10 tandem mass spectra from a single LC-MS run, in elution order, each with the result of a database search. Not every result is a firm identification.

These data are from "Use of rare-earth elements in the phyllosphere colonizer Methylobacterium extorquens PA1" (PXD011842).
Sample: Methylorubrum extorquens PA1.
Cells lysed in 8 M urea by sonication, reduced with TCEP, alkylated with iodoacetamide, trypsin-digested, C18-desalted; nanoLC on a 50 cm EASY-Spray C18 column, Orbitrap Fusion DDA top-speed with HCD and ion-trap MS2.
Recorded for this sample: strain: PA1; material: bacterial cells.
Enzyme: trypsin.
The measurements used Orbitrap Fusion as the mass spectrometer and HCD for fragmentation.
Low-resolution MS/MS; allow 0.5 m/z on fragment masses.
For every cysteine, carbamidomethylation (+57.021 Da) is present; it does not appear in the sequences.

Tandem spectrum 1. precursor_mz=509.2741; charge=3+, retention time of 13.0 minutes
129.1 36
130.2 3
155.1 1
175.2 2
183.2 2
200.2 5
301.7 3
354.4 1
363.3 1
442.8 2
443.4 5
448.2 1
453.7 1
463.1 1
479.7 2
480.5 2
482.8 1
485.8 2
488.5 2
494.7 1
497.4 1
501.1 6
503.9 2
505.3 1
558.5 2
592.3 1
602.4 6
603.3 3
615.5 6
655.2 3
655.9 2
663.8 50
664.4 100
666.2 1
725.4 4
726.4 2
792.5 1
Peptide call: AKPNDRLEPGSSVR
Conf.: 99%
Elemental formula: C63H108N22O22 | Calculated mass: 1524.8009 Da | Matched intensity: 31% | Precursor neutral mass: 1524.800 Da | Order taken from the database: R6-E8, P9-R14
Peak annotations:
200.2	b2
301.7	y6++
485.8	y13+++
501.1	y9++
558.5	y10++
602.4	y6
603.3	y6 iso1
615.5	y11++
663.8	y12++

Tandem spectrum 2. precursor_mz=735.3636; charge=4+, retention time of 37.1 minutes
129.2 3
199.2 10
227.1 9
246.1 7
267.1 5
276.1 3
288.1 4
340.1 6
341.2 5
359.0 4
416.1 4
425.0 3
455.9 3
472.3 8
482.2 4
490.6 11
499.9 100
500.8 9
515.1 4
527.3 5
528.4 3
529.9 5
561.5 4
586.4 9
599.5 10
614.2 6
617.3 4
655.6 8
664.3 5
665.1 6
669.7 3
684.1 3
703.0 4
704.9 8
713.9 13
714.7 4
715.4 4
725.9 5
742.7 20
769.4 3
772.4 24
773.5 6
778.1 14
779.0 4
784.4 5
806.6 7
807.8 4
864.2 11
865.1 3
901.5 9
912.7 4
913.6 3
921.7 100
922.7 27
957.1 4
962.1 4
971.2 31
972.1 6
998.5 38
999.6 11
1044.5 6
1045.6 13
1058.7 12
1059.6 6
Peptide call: VLRTEPPQHPATVGAGDDVPEGENPEAR
Conf.: 99%
Elemental formula: C124H196N38O45 | Calculated mass: 2937.4217 Da | Matched intensity: 61% | Precursor neutral mass: 2937.425 Da | Order taken from the database: V1-E5, P6-H9, P10-V13, G14-A15, G16-D17, P25-E26, A27-R28
Peak annotations:
246.1	y2
472.3	y4
499.9	y9++
529.9	b9++
586.4	y5
599.5	b5
713.9	b13++
715.4	y6
772.4	y7
773.5	y7 iso1
778.1	b15++
864.2	b17++
901.5	y8
921.7	b18++
971.2	b19++
998.5	y9
999.6	y9 iso1
1058.7	b9
1059.6	b9 iso1

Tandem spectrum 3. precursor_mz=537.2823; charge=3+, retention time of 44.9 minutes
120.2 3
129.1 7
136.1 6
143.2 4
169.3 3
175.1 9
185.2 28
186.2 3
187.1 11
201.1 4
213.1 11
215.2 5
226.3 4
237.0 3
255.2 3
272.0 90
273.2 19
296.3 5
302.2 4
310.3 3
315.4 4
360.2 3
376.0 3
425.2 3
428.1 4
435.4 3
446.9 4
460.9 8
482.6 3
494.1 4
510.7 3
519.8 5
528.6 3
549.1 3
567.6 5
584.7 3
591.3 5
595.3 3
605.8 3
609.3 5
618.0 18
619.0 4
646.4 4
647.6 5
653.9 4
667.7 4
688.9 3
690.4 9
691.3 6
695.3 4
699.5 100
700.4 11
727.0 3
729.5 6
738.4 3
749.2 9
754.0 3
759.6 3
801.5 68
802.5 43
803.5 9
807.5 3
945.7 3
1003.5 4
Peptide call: LVYTLENADRPYR
Conf.: 99%
Elemental formula: C72H112N20O22 | Calculated mass: 1608.8260 Da | Matched intensity: 33% | Precursor neutral mass: 1608.825 Da | Order taken from the database: T4-E6, N7-D9, R10-Y12
Peak annotations:
136.1	Y immonium
175.1	y1
185.2	a2
213.1	b2
360.2	b6++
460.9	y11-H2O+++ or y11-NH3+++
591.3	y4
618.0	y10++
690.4	y11-H2O++
699.5	y11++
749.2	y12++

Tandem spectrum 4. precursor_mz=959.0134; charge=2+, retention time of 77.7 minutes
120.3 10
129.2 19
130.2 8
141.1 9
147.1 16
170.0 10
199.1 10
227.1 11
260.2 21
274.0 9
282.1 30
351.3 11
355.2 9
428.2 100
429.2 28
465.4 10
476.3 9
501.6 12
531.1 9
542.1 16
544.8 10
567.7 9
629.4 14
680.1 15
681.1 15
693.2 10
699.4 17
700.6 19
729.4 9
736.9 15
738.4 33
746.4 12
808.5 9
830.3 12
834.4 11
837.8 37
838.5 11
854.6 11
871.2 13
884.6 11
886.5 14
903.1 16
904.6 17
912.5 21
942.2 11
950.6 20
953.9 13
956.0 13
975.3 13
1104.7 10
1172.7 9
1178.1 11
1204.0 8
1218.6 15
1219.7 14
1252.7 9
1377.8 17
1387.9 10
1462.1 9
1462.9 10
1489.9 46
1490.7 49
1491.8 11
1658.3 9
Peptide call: AGDAFGARPLFDASLPALK
Conf.: 90%
Elemental formula: C88H137N23O25 | Calculated mass: 1916.0156 Da | Matched intensity: 37% | Precursor neutral mass: 1916.012 Da | Order taken from the database: A1-D3, A4-R8, P9-D12, A13-L15, P16-A17
Peak annotations:
129.2	b2 or y1-H2O
147.1	y1
260.2	y2
428.2	y4
429.2	y4 iso1
699.4	y7
729.4	b8-NH3
746.4	b8
837.8	y16++
1218.6	b12
1219.7	b12 iso1
1489.9	b15
1490.7	b15 iso1

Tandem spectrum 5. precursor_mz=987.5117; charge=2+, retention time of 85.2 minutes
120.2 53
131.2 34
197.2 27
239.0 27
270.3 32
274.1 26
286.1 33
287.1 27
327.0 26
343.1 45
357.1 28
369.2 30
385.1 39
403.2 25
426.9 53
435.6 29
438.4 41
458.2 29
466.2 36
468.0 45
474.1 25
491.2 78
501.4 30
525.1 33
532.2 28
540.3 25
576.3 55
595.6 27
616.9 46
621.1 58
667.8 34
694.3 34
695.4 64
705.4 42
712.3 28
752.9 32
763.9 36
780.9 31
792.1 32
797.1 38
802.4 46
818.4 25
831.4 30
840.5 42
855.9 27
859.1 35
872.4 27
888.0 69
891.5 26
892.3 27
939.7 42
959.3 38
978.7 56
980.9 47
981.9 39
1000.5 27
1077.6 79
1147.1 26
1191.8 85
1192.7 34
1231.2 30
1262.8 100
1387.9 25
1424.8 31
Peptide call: GPDTIEVAGCVLSVLCKR
Conf.: 90%
Elemental formula: C83H144N24O27S2 | Calculated mass: 1973.0074 Da | Matched intensity: 23% | Precursor neutral mass: 1973.009 Da | Order taken from the database: P2-D3, I5-V7, V11-V14, L15-R18
Peak annotations:
270.3	b3
466.2	b5-H2O
576.3	y4
712.3	b7
802.4	y14++
840.5	b9
959.3	y17++
978.7	prec-H2O++
1000.5	b10
1191.8	y10
1192.7	y10 iso1
1262.8	y11

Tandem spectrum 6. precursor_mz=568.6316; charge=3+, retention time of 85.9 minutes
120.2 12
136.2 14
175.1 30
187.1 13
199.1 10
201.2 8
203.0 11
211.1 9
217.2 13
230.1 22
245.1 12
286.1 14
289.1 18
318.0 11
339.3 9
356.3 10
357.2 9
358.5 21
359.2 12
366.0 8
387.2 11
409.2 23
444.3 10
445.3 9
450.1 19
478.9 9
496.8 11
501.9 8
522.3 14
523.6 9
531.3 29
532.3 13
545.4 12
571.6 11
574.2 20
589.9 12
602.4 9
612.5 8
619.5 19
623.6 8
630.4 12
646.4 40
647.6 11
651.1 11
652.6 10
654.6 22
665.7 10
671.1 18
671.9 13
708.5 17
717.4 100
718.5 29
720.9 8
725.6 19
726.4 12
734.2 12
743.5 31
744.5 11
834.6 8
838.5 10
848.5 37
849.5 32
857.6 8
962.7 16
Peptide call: GPVFTQLLMADEINR
Conf.: 99%
Elemental formula: C75H122N20O23S | Calculated mass: 1702.8712 Da | Matched intensity: 39% | Precursor neutral mass: 1702.873 Da | Order taken from the database: G1-F4, T5-Q6, E12-I13
Peak annotations:
120.2	F immonium
175.1	y1
289.1	y2
531.3	y4
532.3	y4 iso1
630.4	b6
646.4	y5
652.6	y11++
708.5	b13++
717.4	y6
718.5	y6 iso1
743.5	b7
744.5	b7 iso1
838.5	b8-H2O
848.5	y7

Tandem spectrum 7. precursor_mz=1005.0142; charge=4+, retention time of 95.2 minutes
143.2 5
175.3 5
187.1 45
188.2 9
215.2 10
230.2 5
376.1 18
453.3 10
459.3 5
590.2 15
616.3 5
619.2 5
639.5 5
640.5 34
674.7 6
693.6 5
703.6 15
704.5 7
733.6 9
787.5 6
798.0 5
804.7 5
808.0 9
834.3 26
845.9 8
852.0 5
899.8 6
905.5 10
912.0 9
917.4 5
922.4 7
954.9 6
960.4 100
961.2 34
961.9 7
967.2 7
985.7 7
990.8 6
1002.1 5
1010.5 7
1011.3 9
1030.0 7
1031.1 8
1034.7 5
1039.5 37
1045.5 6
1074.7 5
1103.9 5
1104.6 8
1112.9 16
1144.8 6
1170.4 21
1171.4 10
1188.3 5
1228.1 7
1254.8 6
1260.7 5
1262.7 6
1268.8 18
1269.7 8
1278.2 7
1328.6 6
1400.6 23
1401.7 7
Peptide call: TIPYDTLIMAVGSTTNDFGTPGVAEHAIALDTKEQALR
Conf.: 99%
Elemental formula: C176H282N46O59S | Calculated mass: 4016.0201 Da | Matched intensity: 48% | Precursor neutral mass: 4016.028 Da | Order taken from the database: T1-I2, P3-D5, T6-I8, M9-V11, G12-N16, T20-A24, H26-I28, A29-L30, D31-K33, E34-R38
Peak annotations:
187.1	a2
215.2	b2
590.2	b5
616.3	y5
733.6	y13++
798.0	y14++
917.4	b8
960.4	y8
961.2	y8 iso1
1010.5	y19++
1039.5	y20++
1112.9	y21++
1144.8	y10
1170.4	y22++
1268.8	y24-H2O++ or y36+++
1400.6	y27++

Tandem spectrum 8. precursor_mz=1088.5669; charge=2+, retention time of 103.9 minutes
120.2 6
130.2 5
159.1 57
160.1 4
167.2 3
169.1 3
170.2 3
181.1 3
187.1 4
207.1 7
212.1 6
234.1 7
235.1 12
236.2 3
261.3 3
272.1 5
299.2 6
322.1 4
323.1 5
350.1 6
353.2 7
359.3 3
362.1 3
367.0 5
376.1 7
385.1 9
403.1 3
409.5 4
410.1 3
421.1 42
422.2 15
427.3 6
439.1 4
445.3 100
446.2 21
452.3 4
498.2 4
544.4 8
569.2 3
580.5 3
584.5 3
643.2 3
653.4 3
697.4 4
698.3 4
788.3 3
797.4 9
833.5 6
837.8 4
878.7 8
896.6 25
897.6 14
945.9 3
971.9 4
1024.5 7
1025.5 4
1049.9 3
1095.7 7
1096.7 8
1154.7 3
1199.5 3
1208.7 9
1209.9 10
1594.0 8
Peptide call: SFWYPTWLAQPAALVPNSK
Conf.: 99%
Elemental formula: C106H150N24O26 | Calculated mass: 2175.1153 Da | Matched intensity: 67% | Precursor neutral mass: 2175.119 Da | Order taken from the database: S1-F2, P5-W7, P11-L14, P16-N17, S18-K19
Peak annotations:
120.2	F immonium
130.2	y1-NH3
159.1	W immonium
207.1	a2
234.1	y2
235.1	b2
403.1	b3-H2O
421.1	b3
422.2	b3 iso1
427.3	y4-H2O
445.3	y4
446.2	y4 iso1
544.4	y5
653.4	a5
797.4	y15++
878.7	y16++
896.6	y9
897.6	y9 iso1
1024.5	y10
1025.5	y10 iso1
1095.7	y11
1208.7	y12

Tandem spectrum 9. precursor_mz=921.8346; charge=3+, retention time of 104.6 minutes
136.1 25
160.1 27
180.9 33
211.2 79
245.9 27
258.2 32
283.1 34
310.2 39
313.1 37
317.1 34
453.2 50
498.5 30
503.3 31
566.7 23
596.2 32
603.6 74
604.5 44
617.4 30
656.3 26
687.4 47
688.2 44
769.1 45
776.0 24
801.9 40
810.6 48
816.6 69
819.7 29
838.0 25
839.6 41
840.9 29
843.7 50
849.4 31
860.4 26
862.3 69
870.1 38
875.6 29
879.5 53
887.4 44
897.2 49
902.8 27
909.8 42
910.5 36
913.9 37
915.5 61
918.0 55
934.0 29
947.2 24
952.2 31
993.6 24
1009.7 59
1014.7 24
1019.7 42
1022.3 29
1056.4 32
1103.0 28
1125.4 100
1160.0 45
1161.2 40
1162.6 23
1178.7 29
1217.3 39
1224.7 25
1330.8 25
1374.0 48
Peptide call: MNAPTPAPSPVDVIPAPVGLLAELTHR
Conf.: 90%
Elemental formula: C124H203N33O36S | Calculated mass: 2762.4789 Da | Matched intensity: 20% | Precursor neutral mass: 2762.482 Da | Order taken from the database: M1-A3, P4-T5, P6-D12, V13-I14, P15-A16, P17-V18, G19-L20, A22-R27
Peak annotations:
317.1	b3
603.6	y11++
687.4	y13++
819.7	b17-H2O++
839.6	y7
1009.7	y9
1019.7	b21++
1125.4	y22++
1178.7	b12
1374.0	y13

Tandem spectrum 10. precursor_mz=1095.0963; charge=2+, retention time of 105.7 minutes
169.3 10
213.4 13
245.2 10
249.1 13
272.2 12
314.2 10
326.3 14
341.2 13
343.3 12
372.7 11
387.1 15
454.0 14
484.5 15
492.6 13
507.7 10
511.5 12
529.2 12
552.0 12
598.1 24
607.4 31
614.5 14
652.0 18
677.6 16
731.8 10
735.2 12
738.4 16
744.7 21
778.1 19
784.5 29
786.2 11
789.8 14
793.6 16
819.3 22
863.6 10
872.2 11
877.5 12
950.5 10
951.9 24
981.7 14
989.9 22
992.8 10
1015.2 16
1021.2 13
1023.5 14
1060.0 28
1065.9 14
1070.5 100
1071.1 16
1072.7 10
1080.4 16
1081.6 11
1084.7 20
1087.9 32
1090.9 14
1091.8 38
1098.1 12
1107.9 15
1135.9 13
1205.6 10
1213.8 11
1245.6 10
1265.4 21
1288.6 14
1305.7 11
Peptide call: ALEASPVLNEALGAFVPSYLK
Conf.: 60%
Precursor neutral mass: 2188.178 Da
Peak annotations:
314.2	b3
607.4	y5
877.5	b9-H2O
981.7	y9